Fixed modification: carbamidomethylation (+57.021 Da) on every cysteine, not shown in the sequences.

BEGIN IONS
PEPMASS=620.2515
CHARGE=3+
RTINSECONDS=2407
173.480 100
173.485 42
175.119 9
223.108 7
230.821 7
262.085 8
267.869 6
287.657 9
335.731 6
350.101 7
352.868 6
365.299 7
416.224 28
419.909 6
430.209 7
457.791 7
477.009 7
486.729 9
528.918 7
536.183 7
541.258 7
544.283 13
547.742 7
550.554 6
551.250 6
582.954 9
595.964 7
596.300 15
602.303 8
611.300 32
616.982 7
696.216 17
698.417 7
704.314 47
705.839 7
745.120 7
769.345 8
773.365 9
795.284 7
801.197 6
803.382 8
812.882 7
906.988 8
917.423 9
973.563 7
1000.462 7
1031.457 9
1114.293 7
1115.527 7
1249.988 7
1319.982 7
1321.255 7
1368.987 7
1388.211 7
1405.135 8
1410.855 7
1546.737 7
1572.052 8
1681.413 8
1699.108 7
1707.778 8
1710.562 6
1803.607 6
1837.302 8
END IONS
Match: M(+15.99)MEQCVM(+15.99)NVCQPGSR
P(correct): 50%
Other possibilities: MM(+15.99)EQCVM(+15.99)NVCQPGSR [50%]
Positional isomers that this scan does not fully resolve.
Protein match: fructose-bisphosphatase (CHLRE_12g510650v5, A8IKQ0) | Location: 224-238 | Organism: Chlamydomonas reinhardtii | Measured neutral mass: 1857.733 Da
Interpreted peaks for the leading candidate: 704.314 y_6 | 416.224 y_4 | 696.216 b_5 | 544.283 y_5 | 917.423 y_8 | 175.119 y_1 | 803.382 y_7 | 536.183 b_4 | 795.284 b_6 | 1000.462 y_9-CH4SO

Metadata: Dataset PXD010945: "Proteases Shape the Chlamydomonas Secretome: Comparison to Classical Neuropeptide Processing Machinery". Organism of origin: Chlamydomonas reinhardtii. Sample details: material: soluble secretome of mating gametes; extract: SDS-PAGE gel slice, tryptic digest. Enzyme: trypsin. Run on Orbitrap Fusion, fragmented with HCD.